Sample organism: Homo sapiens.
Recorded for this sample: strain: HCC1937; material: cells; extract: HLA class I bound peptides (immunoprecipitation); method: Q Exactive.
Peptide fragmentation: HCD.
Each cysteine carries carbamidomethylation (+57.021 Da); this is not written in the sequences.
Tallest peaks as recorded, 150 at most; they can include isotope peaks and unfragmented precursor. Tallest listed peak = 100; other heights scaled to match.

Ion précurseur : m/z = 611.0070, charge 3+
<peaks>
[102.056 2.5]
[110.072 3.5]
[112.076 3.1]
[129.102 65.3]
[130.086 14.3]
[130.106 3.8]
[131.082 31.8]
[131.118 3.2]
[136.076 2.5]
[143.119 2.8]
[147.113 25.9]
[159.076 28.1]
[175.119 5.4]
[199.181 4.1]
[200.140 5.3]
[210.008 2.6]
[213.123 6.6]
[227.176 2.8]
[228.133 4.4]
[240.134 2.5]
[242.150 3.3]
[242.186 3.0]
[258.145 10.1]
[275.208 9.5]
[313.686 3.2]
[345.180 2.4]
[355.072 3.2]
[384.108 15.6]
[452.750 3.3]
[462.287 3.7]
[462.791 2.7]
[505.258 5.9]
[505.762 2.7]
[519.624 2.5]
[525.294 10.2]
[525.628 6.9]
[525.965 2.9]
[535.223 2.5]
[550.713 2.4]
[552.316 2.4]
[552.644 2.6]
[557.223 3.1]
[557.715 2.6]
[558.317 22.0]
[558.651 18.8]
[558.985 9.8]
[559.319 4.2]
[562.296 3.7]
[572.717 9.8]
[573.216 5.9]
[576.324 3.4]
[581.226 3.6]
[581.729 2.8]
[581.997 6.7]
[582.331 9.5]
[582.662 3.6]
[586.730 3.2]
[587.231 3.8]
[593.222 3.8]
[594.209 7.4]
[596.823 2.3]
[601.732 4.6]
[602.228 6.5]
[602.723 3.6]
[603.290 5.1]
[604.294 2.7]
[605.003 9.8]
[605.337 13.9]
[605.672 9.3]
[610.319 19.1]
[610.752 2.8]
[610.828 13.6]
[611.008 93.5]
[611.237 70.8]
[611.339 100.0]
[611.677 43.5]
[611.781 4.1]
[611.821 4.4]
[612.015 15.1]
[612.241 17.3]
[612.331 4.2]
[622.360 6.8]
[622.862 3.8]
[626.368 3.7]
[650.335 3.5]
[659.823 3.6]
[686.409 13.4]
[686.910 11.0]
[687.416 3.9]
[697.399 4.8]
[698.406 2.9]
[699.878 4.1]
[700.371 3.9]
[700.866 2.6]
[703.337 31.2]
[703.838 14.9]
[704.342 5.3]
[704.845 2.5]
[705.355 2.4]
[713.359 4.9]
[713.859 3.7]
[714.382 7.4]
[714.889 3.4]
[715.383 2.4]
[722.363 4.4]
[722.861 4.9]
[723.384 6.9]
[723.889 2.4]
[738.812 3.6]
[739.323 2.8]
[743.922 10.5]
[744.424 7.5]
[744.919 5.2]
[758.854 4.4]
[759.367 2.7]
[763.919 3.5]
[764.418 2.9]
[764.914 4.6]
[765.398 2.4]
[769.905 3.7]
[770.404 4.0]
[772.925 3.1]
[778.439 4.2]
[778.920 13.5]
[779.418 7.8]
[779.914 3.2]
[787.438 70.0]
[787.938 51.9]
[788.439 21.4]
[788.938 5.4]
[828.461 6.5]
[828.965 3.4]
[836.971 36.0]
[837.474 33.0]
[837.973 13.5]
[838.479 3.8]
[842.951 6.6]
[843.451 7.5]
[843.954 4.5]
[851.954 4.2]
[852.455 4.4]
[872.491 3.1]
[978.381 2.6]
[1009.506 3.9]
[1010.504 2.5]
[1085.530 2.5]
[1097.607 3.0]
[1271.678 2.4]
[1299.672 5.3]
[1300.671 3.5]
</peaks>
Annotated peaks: 129.102 [y1-H2O], 130.086 [y1-NH3], 130.106 [y1-H2O 13C], 131.082 [a2], 147.113 [y1], 159.076 [b2], 200.140 [internal LN-CO], 228.133 [internal LN], 240.134 [b3-H2O], 242.186 [internal LK], 258.145 [b3], 275.208 [y2], 345.180 [b4], 525.294 [y13³⁺], 525.628 [y13³⁺ 13C], 525.965 [y13³⁺ 13C2], 558.317 [y14³⁺], 558.651 [y14³⁺ 13C], 558.985 [y14³⁺ 13C2], 559.319 [y14³⁺ 13C3], 581.997 [y15³⁺], 582.331 [y15³⁺ 13C], 582.662 [y15³⁺ 13C2], 605.003 [precursor-H2O³⁺], 605.337 [precursor-NH3³⁺], 605.672 [precursor-NH3³⁺ 13C], 611.008 [precursor³⁺], 611.339 [precursor³⁺ 13C], 611.677 [precursor³⁺ 13C2], 612.015 [precursor³⁺ 13C3], 622.360 [y10²⁺], 622.862 [y10²⁺ 13C], 686.409 [y11²⁺], 686.910 [y11²⁺ 13C], 687.416 [y11²⁺ 13C2], 713.359 [b13-H2O²⁺], 713.859 [b13-H2O²⁺ 13C], 722.363 [b13²⁺], 722.861 [b13²⁺ 13C], 743.922 [y12²⁺], 744.424 [y12²⁺ 13C], 744.919 [y12²⁺ 13C2], 769.905 [b14-H2O²⁺], 770.404 [b14-H2O²⁺ 13C], 778.439 [y13-H2O²⁺], 787.438 [y13²⁺], 787.938 [y13²⁺ 13C], 788.439 [y13²⁺ 13C2], 788.938 [y13²⁺ 13C3], 828.461 [y14-NH3²⁺], 828.965 [y14-NH3²⁺ 13C], 836.971 [y14²⁺], 837.474 [y14²⁺ 13C], 837.973 [y14²⁺ 13C2], 838.479 [y14²⁺ 13C3], 842.951 [b15²⁺], 843.451 [b15²⁺ 13C], 843.954 [b15²⁺ 13C2], 872.491 [y15²⁺]
Likeliest peptide: SAVSDKQDRLNQTLKK (very high)
Chemical formula: C76H135N25O27 | Precursor mass error: +1.8 ppm | Bond coverage: 9 of 15 | Protein's organism: Homo sapiens